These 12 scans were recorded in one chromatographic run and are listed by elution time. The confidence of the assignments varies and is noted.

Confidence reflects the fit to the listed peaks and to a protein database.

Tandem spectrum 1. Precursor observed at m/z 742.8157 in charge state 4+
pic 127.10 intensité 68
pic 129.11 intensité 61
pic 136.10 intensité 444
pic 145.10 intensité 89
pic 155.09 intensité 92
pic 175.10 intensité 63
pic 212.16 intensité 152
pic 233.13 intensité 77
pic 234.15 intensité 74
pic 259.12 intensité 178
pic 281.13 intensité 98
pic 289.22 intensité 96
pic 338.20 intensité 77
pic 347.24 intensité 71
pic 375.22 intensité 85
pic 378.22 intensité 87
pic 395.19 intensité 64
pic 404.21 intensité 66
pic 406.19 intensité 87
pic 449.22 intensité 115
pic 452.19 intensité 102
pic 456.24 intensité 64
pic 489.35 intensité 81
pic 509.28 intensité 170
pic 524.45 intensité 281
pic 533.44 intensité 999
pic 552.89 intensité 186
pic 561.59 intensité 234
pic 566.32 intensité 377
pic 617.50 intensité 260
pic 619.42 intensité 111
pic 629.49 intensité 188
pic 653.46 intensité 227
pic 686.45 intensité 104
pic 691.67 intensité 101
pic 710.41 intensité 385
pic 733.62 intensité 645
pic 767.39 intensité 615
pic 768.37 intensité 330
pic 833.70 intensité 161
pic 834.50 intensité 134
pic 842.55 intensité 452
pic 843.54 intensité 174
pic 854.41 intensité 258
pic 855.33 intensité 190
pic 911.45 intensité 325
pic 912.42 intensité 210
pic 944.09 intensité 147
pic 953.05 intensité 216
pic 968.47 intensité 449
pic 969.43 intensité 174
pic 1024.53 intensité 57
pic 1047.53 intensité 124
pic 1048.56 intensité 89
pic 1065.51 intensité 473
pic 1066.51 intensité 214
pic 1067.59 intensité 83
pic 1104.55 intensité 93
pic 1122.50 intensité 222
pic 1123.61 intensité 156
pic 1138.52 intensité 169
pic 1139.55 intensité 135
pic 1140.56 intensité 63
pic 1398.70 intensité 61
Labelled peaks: 127.10: b2-H2O; 136.10: imm Y; 145.10: b2; 175.10: y1; 259.12: b3; 289.22: y3; 378.22: a4; 406.19: b4; 452.19: y4; 456.24: y11++; 509.28: y5; 533.44: y13++; 566.32: y6; 653.46: y7; 710.41: y8; 767.39: y9; 768.37: y9 isotope; 842.55: b18++; 854.41: y10; 911.45: y11; 912.42: y11 isotope; 968.47: y12; 969.43: y12 isotope; 1024.53: b10; 1047.53: y13-H2O; 1048.56: y13-H2O isotope; 1065.51: y13; 1066.51: y13 isotope; 1104.55: y14-H2O; 1122.50: y14; 1123.61: y14 isotope; 1138.52: b12; 1139.55: b12 isotope; 1398.70: b14
Best match: SGNFGGSRNM(ox)GGPYGGGNYGPGGSGGSGGYGGR
Conf.: firm
Alternatives: -

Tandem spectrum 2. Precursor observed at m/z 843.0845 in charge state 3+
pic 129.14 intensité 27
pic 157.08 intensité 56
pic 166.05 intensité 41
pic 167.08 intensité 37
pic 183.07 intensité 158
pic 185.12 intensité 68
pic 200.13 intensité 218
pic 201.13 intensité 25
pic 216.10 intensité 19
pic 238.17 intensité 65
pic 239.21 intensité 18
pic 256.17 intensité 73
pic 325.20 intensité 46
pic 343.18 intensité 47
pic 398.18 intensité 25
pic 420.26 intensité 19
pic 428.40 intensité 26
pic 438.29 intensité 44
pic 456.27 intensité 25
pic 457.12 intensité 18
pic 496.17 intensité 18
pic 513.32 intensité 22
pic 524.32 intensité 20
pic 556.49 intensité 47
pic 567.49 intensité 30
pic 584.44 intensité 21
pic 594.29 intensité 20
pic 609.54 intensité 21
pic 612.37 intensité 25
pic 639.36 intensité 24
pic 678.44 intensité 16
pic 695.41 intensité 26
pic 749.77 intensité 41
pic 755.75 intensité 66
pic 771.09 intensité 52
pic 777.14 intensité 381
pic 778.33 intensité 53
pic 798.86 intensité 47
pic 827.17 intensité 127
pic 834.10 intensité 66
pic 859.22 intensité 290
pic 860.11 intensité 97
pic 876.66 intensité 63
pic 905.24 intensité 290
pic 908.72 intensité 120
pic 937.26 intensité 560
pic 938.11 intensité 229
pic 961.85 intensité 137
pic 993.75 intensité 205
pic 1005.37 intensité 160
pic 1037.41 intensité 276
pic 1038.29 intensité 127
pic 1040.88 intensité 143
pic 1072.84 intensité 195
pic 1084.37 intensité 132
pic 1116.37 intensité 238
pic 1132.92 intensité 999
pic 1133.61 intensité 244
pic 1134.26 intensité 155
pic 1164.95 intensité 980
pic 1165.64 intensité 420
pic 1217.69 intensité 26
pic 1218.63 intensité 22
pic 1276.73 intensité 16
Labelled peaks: 157.08: y1-H2O; 183.07: b2-NH3; 200.13: b2; 438.29: b5-NH3; 496.17: y4; 524.32: b6-H2O; 556.49: y10++; 777.14: y22+++; 859.22: y15++; 908.72: y16++; 937.26: y17++; 993.75: y18++; 1037.41: y19++; 1072.84: y20++; 1116.37: y21++; 1164.95: y22++
Best match: AQPSASLGVGYRTQPM(ox)TAQAASYR
Conf.: firm
Alternatives: -

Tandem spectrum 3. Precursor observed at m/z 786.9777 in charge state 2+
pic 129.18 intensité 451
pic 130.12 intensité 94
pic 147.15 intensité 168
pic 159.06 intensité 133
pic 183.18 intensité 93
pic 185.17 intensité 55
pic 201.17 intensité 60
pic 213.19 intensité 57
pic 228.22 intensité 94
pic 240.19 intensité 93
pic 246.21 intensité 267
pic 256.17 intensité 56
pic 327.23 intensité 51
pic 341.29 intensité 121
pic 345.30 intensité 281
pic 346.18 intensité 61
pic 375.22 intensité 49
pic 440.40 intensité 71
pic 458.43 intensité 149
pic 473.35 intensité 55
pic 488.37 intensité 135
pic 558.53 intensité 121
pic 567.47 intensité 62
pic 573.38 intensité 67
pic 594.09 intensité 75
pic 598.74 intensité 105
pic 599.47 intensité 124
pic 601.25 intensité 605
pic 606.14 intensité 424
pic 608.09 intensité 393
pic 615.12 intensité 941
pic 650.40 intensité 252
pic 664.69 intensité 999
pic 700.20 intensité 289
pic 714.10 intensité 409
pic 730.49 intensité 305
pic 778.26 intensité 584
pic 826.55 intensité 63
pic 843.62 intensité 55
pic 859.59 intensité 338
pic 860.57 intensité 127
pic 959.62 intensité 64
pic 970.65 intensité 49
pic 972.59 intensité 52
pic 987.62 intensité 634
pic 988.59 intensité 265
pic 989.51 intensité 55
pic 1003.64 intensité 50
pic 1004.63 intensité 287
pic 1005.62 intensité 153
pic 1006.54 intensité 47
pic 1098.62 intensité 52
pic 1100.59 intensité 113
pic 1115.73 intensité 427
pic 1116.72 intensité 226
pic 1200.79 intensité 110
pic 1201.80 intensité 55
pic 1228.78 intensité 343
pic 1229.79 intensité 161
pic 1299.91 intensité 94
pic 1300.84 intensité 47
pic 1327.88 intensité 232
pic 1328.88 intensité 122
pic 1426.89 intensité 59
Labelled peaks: 129.18: a1; 147.15: y1; 228.22: b2; 246.21: y2; 327.23: y3-H2O; 345.30: y3; 375.22: b3; 440.40: y4-H2O; 458.43: y4; 488.37: b4; 558.53: b9++; 573.38: a5; 601.25: b5; 615.12: b10++; 664.69: b11++ or y11-H2O++; 700.20: y12-H2O++; 714.10: b12++; 730.49: b6; 778.26: precursor-H2O++; 826.55: y7-NH3; 843.62: y7; 859.59: b7; 860.57: b7 isotope; 959.62: a8; 970.65: b8-NH3; 972.59: y8; 987.62: b8; 988.59: b8 isotope; 1098.62: b9-NH3; 1115.73: b9; 1116.72: b9 isotope; 1200.79: a10; 1228.78: b10; 1229.79: b10 isotope; 1327.88: b11; 1426.89: b12
Best match: RAFLIEEQKIVVK
Conf.: firm
Alternatives: -

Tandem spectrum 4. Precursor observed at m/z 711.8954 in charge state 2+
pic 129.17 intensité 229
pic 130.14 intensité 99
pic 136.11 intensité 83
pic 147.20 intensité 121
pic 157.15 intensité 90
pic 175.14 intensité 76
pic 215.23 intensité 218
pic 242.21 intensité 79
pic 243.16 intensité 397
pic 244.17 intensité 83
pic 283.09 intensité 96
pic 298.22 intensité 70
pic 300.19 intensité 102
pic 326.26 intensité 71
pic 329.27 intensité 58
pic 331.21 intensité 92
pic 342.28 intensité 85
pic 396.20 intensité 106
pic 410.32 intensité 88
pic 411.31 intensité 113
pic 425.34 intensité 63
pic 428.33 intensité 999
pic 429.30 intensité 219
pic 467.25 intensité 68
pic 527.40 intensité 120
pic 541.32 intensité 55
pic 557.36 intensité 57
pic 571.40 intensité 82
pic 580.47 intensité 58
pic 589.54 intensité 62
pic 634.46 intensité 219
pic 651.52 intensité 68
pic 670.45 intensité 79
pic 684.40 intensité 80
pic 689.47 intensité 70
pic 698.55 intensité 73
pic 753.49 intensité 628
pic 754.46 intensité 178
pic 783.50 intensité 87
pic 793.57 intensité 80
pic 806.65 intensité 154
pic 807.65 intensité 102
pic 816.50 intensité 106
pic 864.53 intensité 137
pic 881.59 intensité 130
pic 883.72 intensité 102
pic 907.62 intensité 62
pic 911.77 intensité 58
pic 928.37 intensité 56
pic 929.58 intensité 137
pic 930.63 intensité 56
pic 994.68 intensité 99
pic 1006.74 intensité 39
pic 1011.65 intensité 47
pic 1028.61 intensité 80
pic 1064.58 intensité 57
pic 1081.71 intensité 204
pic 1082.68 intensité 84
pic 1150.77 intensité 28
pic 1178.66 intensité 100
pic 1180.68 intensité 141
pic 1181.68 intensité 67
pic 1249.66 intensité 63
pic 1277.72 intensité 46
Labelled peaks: 129.17: y1-H2O; 147.20: y1; 215.23: a2; 243.16: b2; 331.21: y3; 342.28: b3; 410.32: y4-H2O; 411.31: b4-H2O or y4-NH3; 428.33: y4; 429.30: b4; 527.40: y5; 541.32: y10++; 670.45: b6; 753.49: y7; 754.46: y7 isotope; 864.53: y8-NH3; 881.59: y8; 994.68: y9; 1081.71: y10; 1082.68: y10 isotope; 1180.68: y11; 1181.68: y11 isotope
Best match: IEVSLQPEVPPSK
Conf.: firm
Alternatives: -

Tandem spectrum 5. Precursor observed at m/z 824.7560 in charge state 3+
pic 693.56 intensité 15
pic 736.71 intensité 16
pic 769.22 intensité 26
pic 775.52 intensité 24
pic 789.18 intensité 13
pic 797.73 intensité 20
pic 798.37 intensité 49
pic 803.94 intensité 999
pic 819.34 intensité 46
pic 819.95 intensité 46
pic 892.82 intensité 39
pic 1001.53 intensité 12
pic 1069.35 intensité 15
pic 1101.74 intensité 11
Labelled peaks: none
Best match: RAGELTEDEVERVITIM(ox)QNPR
Conf.: tentative
Alternatives: -

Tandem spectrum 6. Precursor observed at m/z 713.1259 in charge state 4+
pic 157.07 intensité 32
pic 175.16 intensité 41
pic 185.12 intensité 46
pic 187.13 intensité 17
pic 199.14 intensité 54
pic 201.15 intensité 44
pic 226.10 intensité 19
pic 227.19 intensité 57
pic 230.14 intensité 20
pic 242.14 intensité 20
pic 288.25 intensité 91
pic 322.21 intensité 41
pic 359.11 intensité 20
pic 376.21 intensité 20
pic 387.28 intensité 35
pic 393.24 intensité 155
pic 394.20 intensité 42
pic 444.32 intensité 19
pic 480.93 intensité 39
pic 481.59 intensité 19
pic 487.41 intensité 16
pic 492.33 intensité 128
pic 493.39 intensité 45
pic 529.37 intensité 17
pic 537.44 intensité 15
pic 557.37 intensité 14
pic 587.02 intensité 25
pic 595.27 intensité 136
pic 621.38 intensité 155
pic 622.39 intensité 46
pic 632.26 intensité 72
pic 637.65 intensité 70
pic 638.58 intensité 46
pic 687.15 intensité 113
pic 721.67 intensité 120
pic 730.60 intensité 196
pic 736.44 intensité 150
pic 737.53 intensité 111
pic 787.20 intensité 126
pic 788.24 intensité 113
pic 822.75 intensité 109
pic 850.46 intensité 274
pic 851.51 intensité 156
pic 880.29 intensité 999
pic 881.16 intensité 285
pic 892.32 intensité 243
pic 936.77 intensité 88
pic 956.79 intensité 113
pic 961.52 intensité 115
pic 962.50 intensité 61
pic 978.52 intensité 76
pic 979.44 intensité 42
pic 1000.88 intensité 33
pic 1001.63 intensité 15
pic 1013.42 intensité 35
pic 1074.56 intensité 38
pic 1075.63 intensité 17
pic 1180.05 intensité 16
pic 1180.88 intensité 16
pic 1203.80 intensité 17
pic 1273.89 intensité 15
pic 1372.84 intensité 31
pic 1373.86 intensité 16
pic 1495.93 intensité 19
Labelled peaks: 175.16: y1; 185.12: b2; 322.21: y2; 387.28: b4; 393.24: y3; 394.20: y3 isotope; 492.33: y4; 493.39: y4 isotope; 557.37: b6; 621.38: y5; 622.39: y5 isotope; 637.65: b12++; 687.15: b13++; 721.67: b14-H2O++; 730.60: b14++ or y13-H2O++; 736.44: y6; 787.20: b15++; 822.75: b16++; 850.46: y7; 851.51: y7 isotope; 880.29: b17++; 936.77: b18++; 961.52: y8-NH3; 962.50: y8-NH3 isotope; 978.52: y8; 979.44: y8 isotope; 1000.88: b19++; 1372.84: b13; 1373.86: b13 isotope
Best match: IASDGLKGRVFEVSLADLQNDEVAFR
Conf.: firm
Alternatives: -

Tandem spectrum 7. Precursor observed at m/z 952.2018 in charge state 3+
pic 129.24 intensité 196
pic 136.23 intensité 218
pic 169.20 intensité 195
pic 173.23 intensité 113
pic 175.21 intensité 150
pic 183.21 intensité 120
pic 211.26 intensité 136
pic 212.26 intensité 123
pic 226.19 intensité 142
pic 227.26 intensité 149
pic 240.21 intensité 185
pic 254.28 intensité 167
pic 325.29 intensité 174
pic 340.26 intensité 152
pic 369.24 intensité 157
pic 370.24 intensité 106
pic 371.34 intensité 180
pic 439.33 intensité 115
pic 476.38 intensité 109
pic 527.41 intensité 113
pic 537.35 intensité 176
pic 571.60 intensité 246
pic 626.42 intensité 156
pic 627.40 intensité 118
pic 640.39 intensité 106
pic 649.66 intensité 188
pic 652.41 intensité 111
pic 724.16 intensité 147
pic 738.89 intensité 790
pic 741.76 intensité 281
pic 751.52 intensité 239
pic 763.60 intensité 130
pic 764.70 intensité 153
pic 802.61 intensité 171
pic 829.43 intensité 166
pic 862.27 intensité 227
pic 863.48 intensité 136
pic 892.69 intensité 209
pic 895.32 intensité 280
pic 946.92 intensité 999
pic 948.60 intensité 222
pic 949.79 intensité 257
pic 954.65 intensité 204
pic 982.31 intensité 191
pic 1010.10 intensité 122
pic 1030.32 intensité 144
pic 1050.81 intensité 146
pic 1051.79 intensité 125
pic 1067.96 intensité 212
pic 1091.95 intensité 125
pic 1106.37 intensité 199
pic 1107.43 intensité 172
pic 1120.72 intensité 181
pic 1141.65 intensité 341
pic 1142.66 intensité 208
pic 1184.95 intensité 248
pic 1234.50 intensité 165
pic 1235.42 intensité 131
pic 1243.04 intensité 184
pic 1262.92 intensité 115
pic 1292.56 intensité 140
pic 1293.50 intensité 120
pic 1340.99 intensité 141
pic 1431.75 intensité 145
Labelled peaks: 173.23: b2; 175.21: y1; 371.34: b4; 527.41: b6; 738.89: y20+++; 741.76: y14++; 892.69: b17++; 982.31: y18++; 1050.81: y19++; 1243.04: y23++; 1262.92: b25++; 1292.56: y24++; 1340.99: b26++
Best match: ATVVVGDLHPLRDALPELLGLEAGSRR
Conf.: good
Alternatives: -

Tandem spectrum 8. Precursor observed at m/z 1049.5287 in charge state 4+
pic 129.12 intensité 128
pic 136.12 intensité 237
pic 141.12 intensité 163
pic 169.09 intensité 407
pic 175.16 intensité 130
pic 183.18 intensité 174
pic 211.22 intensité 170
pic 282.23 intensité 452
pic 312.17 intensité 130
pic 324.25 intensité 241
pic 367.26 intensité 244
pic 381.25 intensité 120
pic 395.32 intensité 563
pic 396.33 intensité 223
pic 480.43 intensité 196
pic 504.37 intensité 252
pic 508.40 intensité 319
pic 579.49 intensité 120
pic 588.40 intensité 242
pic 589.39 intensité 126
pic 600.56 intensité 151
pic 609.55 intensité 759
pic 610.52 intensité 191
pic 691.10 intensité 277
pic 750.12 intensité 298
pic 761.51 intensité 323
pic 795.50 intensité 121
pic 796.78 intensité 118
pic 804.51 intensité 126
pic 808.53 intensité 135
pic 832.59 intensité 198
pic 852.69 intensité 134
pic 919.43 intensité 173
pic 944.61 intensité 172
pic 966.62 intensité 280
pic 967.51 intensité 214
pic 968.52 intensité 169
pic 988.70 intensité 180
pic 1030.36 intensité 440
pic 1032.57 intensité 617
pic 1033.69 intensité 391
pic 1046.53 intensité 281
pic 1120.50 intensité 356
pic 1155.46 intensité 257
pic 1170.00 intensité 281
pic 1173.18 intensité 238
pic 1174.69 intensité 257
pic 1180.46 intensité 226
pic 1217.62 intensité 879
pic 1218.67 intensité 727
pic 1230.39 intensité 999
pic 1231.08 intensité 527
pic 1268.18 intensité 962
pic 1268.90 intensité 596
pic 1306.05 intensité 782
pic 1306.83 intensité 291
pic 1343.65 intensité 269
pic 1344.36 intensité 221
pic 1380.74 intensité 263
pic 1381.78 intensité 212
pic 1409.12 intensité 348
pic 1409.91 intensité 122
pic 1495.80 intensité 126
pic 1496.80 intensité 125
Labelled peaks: 136.12: imm Y; 141.12: a2; 169.09: b2; 175.16: y1; 282.23: b3; 312.17: y2; 395.32: b4; 480.43: a5; 508.40: b5; 579.49: b6; 588.40: y4; 609.55: y10++; 691.10: y11++; 795.50: b8; 808.53: b23+++; 832.59: y6; 919.43: y7; 1032.57: b20++; 1120.50: y9; 1180.46: y19++; 1217.62: y10; 1218.67: y10 isotope; 1230.39: y32+++; 1380.74: y11; 1381.78: y11 isotope; 1409.12: y23++; 1495.80: y12; 1496.80: y12 isotope
Best match: APILIATDVASRGLDVEDVKFVINYDYPNSSEDYIHR
Conf.: firm
Alternatives: -

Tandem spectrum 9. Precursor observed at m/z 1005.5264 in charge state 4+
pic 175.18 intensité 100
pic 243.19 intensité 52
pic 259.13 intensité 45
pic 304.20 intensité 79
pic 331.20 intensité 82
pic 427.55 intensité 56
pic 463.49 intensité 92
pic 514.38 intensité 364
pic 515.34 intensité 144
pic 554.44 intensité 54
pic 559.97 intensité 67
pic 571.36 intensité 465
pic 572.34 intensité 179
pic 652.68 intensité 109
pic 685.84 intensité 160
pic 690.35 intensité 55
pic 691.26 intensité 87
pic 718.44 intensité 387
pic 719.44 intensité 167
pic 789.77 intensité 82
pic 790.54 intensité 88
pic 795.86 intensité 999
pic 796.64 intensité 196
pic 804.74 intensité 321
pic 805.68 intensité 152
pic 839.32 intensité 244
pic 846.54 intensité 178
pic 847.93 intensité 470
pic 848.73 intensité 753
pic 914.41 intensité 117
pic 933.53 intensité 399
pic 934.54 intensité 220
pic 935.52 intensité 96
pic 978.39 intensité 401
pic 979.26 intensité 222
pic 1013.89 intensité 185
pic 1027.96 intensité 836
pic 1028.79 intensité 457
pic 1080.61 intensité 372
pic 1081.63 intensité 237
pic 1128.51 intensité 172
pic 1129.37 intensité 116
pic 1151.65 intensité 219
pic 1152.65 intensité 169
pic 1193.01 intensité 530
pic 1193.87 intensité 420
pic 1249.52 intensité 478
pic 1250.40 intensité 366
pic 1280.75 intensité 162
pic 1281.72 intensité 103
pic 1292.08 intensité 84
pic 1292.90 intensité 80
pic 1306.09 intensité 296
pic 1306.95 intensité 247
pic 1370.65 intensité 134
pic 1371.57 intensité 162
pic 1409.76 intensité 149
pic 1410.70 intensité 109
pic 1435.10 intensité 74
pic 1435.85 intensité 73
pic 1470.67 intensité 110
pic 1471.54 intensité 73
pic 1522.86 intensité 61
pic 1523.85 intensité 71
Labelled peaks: 175.18: y1; 304.20: y2; 463.49: b9++; 514.38: y4; 515.34: y4 isotope; 571.36: y5; 572.34: y5 isotope; 652.68: b18+++; 691.26: b13++; 718.44: y6; 719.44: y6 isotope; 795.86: b22+++; 804.74: b15++; 846.54: y7; 847.93: b16++; 933.53: y8; 934.54: y8 isotope; 978.39: b18++; 1027.96: b19++; 1080.61: y9; 1081.63: y9 isotope; 1128.51: b21++; 1151.65: y10; 1152.65: y10 isotope; 1193.01: b22++; 1249.52: b23++; 1280.75: y11; 1281.72: y11 isotope; 1306.09: b24++; 1370.65: b25++; 1409.76: y12; 1410.70: y12 isotope; 1435.10: b26++; 1470.67: b27++; 1522.86: y13; 1523.85: y13 isotope
Best match: VRFATHAAALSVRNLSPYVSNELLEEAFSQFGPIER
Conf.: firm
Alternatives: -

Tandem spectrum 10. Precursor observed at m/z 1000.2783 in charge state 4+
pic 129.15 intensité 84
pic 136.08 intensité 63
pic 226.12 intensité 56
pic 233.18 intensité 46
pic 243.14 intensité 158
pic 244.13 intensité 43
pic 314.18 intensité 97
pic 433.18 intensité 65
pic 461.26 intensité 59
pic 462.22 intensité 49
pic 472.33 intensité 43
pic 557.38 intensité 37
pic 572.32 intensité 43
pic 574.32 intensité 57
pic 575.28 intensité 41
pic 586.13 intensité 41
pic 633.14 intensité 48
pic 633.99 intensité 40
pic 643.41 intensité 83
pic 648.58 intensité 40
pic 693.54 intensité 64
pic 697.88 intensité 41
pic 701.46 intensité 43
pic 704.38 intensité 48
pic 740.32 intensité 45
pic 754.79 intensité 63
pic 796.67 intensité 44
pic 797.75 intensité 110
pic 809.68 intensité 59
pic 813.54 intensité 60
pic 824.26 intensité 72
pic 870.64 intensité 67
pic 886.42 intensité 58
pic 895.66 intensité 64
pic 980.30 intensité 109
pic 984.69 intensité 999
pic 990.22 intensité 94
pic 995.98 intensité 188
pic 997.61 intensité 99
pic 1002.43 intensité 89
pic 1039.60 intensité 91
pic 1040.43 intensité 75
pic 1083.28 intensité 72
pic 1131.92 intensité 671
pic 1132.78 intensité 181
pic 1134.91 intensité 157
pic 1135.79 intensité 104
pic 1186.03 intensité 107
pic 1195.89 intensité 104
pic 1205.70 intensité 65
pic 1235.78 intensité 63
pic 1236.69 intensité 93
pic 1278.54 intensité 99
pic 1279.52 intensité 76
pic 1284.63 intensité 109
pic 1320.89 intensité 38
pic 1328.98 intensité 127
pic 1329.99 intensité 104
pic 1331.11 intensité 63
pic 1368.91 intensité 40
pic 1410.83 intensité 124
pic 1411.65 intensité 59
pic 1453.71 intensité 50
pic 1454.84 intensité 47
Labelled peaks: 129.15: a1; 472.33: y4; 643.41: b5; 693.54: y19+++; 697.88: y13++; 740.32: b12++; 797.75: y22+++; 813.54: b7; 995.98: precursor-H2O++++; 1039.60: y19++; 1083.28: y20++; 1131.92: y21++; 1186.03: b20-NH3++ or b20-H2O++; 1195.89: y22++; 1236.69: b10
Best match: RELLMGIFEM(ox)GWEKPSPIQEESIPIALSGRDILAR
Conf.: good
Alternatives: -

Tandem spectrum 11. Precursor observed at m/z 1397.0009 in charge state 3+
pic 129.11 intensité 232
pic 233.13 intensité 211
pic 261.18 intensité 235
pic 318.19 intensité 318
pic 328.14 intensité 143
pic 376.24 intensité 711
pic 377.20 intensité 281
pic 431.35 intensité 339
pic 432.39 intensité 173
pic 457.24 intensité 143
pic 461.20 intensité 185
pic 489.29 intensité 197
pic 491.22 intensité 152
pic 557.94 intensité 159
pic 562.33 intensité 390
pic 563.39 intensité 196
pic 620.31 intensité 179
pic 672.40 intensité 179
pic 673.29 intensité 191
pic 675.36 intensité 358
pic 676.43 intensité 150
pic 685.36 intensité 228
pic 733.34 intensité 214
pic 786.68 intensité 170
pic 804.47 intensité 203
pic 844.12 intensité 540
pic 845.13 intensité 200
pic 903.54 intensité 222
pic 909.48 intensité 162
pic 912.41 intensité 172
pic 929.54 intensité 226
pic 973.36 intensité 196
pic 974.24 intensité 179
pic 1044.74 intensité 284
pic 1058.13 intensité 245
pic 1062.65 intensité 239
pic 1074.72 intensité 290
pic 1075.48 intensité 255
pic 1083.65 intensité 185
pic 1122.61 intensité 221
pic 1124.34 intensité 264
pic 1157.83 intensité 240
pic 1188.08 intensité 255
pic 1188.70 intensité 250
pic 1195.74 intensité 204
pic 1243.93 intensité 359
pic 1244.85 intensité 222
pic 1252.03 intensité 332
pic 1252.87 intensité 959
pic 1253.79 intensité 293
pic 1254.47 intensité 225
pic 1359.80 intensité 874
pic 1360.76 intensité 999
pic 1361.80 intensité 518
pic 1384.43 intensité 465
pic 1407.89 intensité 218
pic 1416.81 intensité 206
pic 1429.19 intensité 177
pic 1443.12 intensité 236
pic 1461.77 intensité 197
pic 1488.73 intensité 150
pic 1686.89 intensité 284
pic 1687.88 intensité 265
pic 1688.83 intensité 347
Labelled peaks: 129.11: y1-H2O; 233.13: a2; 261.18: y2 or b2; 318.19: y3; 376.24: b3; 431.35: y4; 489.29: b4; 562.33: y5; 563.39: y5 isotope; 675.36: y6; 676.43: y6 isotope; 733.34: b6; 804.47: b7; 844.12: y15++; 903.54: y8; 973.36: b17++; 1058.13: b28+++; 1062.65: b9; 1243.93: y22++; 1252.03: b22++; 1359.80: y12; 1461.77: b13; 1488.73: y13; 1686.89: y15; 1687.88: y15 isotope
Best match: IFDIDEAEEGVKDLKIESDVQEPTEPEDDLDIMLGNK
Conf.: firm
Alternatives: -

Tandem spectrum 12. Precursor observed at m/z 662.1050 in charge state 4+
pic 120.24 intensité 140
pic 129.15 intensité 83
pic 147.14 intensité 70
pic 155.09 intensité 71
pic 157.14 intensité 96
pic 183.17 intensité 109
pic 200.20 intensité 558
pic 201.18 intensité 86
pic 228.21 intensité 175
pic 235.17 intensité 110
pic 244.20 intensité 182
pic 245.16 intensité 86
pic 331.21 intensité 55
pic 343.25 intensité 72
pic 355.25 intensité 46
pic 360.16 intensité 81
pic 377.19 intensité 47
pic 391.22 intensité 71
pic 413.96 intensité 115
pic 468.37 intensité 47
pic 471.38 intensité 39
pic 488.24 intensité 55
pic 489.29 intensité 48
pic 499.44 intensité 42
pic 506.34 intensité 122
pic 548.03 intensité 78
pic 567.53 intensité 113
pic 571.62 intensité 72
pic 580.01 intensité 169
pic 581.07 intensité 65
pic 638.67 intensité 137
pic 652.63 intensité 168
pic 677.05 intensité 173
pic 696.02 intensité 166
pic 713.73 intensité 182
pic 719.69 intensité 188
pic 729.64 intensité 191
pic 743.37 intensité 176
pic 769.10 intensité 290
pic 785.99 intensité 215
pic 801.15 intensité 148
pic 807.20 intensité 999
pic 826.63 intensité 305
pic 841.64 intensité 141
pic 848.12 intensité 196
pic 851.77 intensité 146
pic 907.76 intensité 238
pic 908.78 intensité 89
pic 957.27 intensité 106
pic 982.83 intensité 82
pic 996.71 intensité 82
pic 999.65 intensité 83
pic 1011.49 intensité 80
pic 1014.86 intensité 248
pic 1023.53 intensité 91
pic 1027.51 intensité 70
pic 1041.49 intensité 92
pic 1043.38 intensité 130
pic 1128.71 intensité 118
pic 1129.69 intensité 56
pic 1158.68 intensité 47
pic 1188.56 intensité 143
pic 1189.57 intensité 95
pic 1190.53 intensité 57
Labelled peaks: 120.24: imm F; 129.15: y1-H2O; 147.14: y1; 200.20: a2; 228.21: b2; 244.20: y2; 331.21: y3; 343.25: b3; 506.34: y10++; 580.01: y11++; 638.67: y18+++; 677.05: y19+++; 719.69: y20+++; 729.64: y14++; 807.20: y22+++; 841.64: y8; 907.76: y17++; 957.27: y18++; 1011.49: y10; 1014.86: y19++; 1158.68: y11; 1188.56: b10; 1189.57: b10 isotope
Best match: NLDFQDVLDKLADM(ox)GIAIRVASPK
Conf.: firm
Alternatives: -

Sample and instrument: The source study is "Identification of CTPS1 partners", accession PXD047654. Source species: Homo sapiens. The sample: strain: HEK293T; material: cells; extract: GFP-Trap immunoprecipitate, on-bead tryptic digest. The peptides come from proteins digested with trypsin. Fragmentation was carried out by HCD, with Orbitrap Fusion as the instrument. Fragment tolerance: 0.5 m/z.